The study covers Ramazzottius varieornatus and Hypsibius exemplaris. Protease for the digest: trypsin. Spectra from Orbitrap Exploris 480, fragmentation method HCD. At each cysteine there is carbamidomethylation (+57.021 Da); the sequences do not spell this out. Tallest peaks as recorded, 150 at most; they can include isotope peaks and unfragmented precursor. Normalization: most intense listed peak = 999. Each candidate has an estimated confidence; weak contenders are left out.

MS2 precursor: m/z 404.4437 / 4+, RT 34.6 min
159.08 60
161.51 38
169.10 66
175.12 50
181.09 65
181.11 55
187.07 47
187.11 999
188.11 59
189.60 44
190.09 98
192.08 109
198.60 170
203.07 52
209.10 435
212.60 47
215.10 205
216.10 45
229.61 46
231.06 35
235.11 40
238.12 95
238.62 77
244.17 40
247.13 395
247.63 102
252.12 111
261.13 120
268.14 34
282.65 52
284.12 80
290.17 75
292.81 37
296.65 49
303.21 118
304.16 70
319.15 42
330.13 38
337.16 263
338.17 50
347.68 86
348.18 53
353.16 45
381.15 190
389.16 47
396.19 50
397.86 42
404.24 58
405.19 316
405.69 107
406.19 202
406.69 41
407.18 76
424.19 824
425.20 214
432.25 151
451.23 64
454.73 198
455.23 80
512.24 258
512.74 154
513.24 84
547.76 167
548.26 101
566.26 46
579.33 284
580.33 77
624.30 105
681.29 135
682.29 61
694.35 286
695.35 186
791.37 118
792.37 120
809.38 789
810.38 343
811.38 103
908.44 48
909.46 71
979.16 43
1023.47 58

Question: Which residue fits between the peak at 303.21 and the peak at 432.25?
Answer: For a gap of 129.04, the match is glutamate (E), with residue mass 129.04.

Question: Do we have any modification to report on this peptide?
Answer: The answer is no.

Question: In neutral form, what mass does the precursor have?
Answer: The m/z less the proton mass (1.00728), all multiplied by 4, is 1613.746 Da.

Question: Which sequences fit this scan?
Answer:
1) AHQSPADVDDFERK [0.99]

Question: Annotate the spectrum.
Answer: 159.08 internal AD-CO; 169.10 internal PA; 181.11 a2+; 187.07 internal AD; 187.11 internal DV-CO; 188.11 internal DV-CO isotope; 203.07 internal DD-CO; 209.10 b2+; 212.60 b4++; 215.10 internal DV; 231.06 internal DD; 252.12 b5-H2O++; 261.13 b5++; 284.12 internal PAD; 290.17 y4++; 296.65 b6++; 303.21 y2+; 319.15 b3-H2O+; 330.13 internal DVD; 337.16 b3+; 338.17 b3+ isotope; 347.68 y5++; 348.18 y5++ isotope; 353.16 internal HQS; 396.19 y6-H2O++; 397.86 y10+++; 406.19 b4-H2O+; 424.19 b4+; 425.20 b4+ isotope; 432.25 y3+; 454.73 y7++; 455.23 y7++ isotope; 512.24 y8++; 512.74 y8++ isotope; 513.24 y8++ 2nd isotope; 547.76 y9++; 548.26 y9++ isotope; 579.33 y4+; 580.33 y4+ isotope; 694.35 y5+; 791.37 y6-H2O+; 809.38 y6+; 810.38 y6+ isotope; 811.38 y6+ 2nd isotope; 908.44 y7+; 1023.47 y8+

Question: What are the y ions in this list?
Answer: y2, y3, y4, y5, y6, y7, y8, y9 and y10.